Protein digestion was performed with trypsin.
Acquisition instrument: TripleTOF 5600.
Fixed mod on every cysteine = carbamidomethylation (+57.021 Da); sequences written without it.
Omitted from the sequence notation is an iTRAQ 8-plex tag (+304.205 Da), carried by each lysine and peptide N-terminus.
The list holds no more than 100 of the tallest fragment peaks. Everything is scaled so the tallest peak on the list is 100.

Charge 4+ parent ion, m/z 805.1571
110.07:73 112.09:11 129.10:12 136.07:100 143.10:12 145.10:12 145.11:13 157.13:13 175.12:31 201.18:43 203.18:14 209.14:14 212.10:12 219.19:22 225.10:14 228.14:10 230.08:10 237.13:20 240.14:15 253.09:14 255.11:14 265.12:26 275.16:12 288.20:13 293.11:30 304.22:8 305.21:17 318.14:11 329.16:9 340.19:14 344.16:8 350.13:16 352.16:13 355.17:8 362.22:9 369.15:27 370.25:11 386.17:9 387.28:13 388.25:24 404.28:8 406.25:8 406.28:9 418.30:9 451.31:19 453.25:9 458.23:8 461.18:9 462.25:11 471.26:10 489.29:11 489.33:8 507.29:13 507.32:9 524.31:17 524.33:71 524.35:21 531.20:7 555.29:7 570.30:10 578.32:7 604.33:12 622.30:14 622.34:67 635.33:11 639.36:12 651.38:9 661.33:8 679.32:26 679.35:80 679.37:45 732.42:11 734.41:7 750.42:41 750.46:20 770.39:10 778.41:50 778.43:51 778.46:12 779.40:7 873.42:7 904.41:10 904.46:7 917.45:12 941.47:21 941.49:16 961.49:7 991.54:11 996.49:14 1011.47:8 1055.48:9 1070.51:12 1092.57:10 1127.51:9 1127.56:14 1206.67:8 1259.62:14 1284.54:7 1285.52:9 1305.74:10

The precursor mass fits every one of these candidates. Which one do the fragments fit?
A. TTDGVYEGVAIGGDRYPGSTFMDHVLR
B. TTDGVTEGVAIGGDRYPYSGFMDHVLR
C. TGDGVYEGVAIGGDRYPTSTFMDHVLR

A

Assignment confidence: firm
Peak annotations: 110.07 (immonium H) | 112.09 (immonium R-NH3) | 136.07 (immonium Y) | 175.12 (y1) | 228.14 (GVA internal) | 230.08 (GGD internal) | 288.20 (y2) | 318.14 (YPG internal) | 350.13 (YEG internal) | 352.16 (DHV internal) | 370.25 (y3-NH3) | 387.28 (y3) | 489.29 (b2-H2O) | 507.32 (b2) | 524.33 (y4) | 531.20 (FMDH internal) | 604.33 (b3-H2O) | 622.34 (b3) | 639.36 (y5) | 661.33 (b4-H2O) | 679.35 (b4) | 770.39 (y6) | 778.43 (b5) | 917.45 (y7) | 941.49 (b6) | 996.49 (y18++) | 1127.56 (b8) | 1259.62 (y11)